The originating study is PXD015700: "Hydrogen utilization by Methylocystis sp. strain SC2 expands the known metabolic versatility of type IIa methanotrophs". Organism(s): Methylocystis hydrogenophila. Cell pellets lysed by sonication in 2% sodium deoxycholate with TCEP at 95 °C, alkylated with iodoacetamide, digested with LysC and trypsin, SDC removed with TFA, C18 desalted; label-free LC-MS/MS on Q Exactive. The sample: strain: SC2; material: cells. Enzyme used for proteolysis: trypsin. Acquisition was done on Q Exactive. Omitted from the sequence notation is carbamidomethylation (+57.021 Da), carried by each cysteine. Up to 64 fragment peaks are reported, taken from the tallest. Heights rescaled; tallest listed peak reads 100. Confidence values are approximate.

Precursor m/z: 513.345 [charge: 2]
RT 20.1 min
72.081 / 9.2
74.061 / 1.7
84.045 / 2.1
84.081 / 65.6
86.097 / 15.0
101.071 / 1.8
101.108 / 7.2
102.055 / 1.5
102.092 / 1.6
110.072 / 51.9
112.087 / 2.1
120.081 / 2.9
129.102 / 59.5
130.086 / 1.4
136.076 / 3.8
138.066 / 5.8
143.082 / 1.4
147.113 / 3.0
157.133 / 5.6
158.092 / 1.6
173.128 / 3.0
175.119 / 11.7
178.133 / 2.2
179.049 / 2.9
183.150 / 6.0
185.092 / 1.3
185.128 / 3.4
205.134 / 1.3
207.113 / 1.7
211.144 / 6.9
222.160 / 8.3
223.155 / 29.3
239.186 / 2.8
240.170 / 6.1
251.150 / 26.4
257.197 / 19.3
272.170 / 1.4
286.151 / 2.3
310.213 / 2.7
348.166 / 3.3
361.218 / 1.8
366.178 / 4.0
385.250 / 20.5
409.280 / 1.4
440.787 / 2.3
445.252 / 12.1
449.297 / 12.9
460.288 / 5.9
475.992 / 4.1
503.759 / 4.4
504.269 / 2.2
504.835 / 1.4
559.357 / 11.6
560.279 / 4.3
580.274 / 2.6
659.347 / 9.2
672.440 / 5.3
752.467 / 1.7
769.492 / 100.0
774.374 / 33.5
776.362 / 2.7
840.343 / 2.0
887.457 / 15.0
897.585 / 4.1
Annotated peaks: 175.119 (y1), 361.218 (y3), 460.288 (y4), 559.357 (y5), 672.440 (y6), 769.492 (y7), 385.250 (y7(2+)), 897.585 (y8), 449.297 (y8(2+)), 257.197 (b2), 158.092 (y1-17), 752.467 (y7-17), 440.787 (y8-17(2+)), 239.186 (b2-18), 240.170 (b2-17), 101.108 (a1), 504.835 (parent-17(2+)), 310.213 (int(PLV)), 409.280 (int(PLVV)), 72.081 (imm V), 84.081 (imm K-17), 86.097 (imm L/I), 112.087 (imm R-17)
Peptide candidates:
1. KKPLVVVSR: confident, 99%
Chemical formula: C47H88N14O11 | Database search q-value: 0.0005 | Source protein: D-glycerate dehydrogenase (EHO51_13890, A0A3G8M9F1) | Protein positions: 4-12 | Stretches of unproven order: V7-S8